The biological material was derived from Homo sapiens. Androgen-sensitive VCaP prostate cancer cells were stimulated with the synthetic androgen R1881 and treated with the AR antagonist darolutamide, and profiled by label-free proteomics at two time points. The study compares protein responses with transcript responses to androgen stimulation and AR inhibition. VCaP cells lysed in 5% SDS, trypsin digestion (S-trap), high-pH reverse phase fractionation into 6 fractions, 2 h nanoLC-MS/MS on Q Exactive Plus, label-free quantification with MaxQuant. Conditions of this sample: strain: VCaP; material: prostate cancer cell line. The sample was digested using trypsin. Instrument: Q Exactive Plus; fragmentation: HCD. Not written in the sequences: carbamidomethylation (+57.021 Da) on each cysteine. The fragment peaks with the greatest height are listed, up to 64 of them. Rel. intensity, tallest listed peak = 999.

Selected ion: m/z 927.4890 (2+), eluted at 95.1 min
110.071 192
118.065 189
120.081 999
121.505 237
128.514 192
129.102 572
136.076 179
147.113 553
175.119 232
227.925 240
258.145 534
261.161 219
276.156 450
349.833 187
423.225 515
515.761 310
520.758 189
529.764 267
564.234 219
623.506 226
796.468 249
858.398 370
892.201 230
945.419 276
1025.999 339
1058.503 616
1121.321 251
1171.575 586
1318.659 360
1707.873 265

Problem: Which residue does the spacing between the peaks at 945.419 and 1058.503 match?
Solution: Delta = 113.084; match: leucine or isoleucine (L/I) (residue mass 113.084).

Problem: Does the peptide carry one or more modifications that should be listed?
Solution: No.

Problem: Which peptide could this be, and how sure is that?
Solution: SQREELDSILFLFEK (confidence 0.99)

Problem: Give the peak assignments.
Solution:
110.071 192 ?
118.065 189 ?
120.081 999 imm. F
121.505 237 ?
128.514 192 ?
129.102 572 y1-H2O
136.076 179 ?
147.113 553 y1
175.119 232 ?
227.925 240 ?
258.145 534 y2-H2O
261.161 219 LF internal
276.156 450 y2
349.833 187 ?
423.225 515 y3
515.761 310 ?
520.758 189 b9-H2O++
529.764 267 b9++
564.234 219 ?
623.506 226 ?
796.468 249 y6
858.398 370 b7
892.201 230 ?
945.419 276 b8
1025.999 339 ?
1058.503 616 b9
1121.321 251 ?
1171.575 586 b10
1318.659 360 b11
1707.873 265 b14

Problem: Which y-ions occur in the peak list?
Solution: y1, y2, y3 and y6.